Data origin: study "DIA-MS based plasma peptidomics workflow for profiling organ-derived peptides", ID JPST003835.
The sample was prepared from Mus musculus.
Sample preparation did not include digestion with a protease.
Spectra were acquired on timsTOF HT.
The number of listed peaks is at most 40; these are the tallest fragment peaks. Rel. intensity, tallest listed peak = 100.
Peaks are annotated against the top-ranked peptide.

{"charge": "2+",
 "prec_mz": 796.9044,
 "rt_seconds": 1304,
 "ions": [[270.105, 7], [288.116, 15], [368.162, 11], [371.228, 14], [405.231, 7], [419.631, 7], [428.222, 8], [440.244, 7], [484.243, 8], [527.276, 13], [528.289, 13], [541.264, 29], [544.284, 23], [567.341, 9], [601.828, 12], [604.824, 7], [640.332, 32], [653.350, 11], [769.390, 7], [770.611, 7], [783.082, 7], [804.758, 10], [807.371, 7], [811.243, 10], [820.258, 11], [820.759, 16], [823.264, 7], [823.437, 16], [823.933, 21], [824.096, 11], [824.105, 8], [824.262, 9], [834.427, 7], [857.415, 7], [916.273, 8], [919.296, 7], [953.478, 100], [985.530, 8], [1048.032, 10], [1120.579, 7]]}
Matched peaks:
y5	544.284
y7	769.390
y9	953.478
y12^2+	604.824
y13^2+	653.350
b3	288.116
b5	484.243
b6	541.264
b7	640.332
b3-18	270.105
Peptide call: [+42.0106]-ASSPVGVPSPQPSRAN
Estimated confidence: 0.90
Alternatives: none
Elemental formula: C67H109N21O24
Precursor mass error: -0.7 ppm
Intensity explained: 45%
Bonds covered: 7 of 15
From protein: Serine/threonine-protein kinase Sgk2 (Sgk2, Q9QZS5)
Precursor neutral mass: 1591.794 Da